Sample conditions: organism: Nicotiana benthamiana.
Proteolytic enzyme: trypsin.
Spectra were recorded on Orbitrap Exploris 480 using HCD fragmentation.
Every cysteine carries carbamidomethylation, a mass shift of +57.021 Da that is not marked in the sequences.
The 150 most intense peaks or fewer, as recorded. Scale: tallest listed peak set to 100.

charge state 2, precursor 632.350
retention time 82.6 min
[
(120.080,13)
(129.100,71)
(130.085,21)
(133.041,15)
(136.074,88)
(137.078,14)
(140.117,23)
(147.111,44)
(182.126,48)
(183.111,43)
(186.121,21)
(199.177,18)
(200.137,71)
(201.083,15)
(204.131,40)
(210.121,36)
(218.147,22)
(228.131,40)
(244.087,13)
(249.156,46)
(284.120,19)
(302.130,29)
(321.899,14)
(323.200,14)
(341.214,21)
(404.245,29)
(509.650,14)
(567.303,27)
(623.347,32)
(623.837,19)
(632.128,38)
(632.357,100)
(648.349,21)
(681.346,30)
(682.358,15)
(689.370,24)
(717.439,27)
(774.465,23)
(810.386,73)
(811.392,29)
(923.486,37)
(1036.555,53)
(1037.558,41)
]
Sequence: QVLIENYSLGK - 99%
Modifications: none | Chemical formula: C57H94N14O18 | Cleavages seen: 8 of 10 | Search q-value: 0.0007 | Residues whose order the peaks leave open: Q1-V2, S8-L9
Annotated peaks: 147.111 is y(1) +K; 204.131 is y(2) +G; 404.245 is y(4) +SL; 567.303 is y(5) +Y; 681.346 is y(6) +N; 810.386 is y(7) +E; 1036.555 is y(9) +LI; 228.131 is b(2) +QV; 341.214 is b(3) +L; 129.100 is y(1)-H2O; 130.085 is y(1)-NH3; 186.121 is y(2)-H2O; 210.121 is b(2)-H2O; 323.200 is b(3)-H2O; 200.137 is a(2); 244.087 is internal EN; 136.074 is Y immonium; 137.078 is Y immonium 13C; 811.392 is y(7) 13C; 1037.558 is y(9) 13C